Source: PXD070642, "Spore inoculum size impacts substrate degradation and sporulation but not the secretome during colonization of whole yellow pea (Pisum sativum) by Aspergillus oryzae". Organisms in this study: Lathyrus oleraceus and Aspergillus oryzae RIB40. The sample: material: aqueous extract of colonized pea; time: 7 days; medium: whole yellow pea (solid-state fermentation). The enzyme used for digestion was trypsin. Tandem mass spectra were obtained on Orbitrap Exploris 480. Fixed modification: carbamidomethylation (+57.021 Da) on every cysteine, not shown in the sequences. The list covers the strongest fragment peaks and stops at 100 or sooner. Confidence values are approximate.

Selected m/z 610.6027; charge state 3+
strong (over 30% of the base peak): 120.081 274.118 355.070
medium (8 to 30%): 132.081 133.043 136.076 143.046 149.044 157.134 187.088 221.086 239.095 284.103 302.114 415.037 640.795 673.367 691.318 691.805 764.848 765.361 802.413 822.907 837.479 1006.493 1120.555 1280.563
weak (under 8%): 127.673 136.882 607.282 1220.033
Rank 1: DWFTCNGFEASDRPK
Confidence in the match: very high
Competing matches: -
Modified residues: only the fixed ones
Error: +1.3 ppm
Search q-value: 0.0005
Peak labels:
120.081,imm. F
133.043,imm. C(cam)
274.118,a2
284.103,b2-H2O
302.114,b2
640.795,y11^2+
673.367,y6
691.318,y12^2+
764.848,y13^2+
802.413,y7
1006.493,y9
1120.555,y10
1280.563,y11